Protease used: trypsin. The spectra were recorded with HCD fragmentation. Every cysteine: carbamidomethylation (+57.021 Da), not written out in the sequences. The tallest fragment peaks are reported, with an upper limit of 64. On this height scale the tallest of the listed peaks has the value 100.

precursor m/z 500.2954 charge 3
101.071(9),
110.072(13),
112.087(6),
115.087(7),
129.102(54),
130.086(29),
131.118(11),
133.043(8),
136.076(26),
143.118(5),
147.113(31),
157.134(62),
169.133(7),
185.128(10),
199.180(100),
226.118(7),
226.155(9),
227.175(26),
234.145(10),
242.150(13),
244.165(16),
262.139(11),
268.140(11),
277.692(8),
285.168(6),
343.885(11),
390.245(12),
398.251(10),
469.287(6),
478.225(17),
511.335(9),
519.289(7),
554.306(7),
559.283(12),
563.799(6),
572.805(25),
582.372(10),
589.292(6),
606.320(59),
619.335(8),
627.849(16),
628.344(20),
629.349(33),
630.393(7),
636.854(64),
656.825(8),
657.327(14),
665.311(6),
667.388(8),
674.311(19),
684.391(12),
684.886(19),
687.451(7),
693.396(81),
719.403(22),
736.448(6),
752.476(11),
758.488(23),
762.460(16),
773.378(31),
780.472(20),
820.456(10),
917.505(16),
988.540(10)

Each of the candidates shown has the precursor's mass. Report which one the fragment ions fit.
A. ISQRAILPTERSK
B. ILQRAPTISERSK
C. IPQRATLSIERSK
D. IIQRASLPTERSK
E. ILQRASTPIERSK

ILQRAPTISERSK, labeled B. b and y ions matched: 5 for A, 15 for B, 8 for C, 11 for D and 11 for E.

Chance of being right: 0.99
What each peak is: immonium Q = 101.071, immonium R-NH3 = 112.087, y1-H2O = 129.102, y1-NH3 = 130.086, y1 = 147.113, a2 = 199.180, b2 = 227.175, y2 = 234.145, LQ internal = 242.150, QR internal = 285.168, y3 = 390.245, LQR internal = 398.251, LQRA internal = 469.287, b4 = 511.335, y4 = 519.289, b5 = 582.372, y5-NH3 = 589.292, y5 = 606.320, y11-H2O^2 = 627.849, y11-NH3^2 = 628.344, y11^2 = 636.854, y12-H2O^2 = 684.391, y12-NH3^2 = 684.886, y12^2 = 693.396, y6 = 719.403, a7 = 752.476, b7-H2O = 762.460, b7 = 780.472, y7 = 820.456, y8 = 917.505, y9 = 988.540